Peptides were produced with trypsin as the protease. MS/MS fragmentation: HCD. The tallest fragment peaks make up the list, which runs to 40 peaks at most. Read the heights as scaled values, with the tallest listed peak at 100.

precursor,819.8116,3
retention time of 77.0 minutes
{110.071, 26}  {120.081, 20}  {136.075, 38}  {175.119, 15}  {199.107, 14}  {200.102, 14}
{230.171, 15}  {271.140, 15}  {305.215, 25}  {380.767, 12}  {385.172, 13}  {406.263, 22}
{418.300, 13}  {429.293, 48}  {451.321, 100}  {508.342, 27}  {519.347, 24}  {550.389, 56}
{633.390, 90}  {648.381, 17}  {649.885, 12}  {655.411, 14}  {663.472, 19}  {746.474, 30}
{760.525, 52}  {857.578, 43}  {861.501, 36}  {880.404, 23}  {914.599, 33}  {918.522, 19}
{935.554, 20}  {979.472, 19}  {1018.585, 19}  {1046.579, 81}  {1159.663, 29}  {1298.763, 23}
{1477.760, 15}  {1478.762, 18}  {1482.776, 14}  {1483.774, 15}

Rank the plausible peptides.
(+304.21)-TLNIN(+0.98)GQIPTGEGPPLVK(+304.21)
Confidence: high

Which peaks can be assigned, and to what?
y1: 451.321
y2: 550.389
y3: 663.472
y4: 760.525
y4^2+: 380.767
y5: 857.578
y5^2+: 429.293
y6: 914.599
y10: 1298.763
y10^2+: 649.885
b1: 406.263
b2: 519.347
b3: 633.390
b4: 746.474
b5: 861.501
b6: 918.522
b7: 1046.579
b8: 1159.663
a7: 1018.585
internal PT: 199.107
internal PTGE: 385.172
tag ion: 305.215

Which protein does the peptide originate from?
Protein 4.1 (EPB41, P11171), residues 716 to 733.

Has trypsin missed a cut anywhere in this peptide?
No missed cleavages.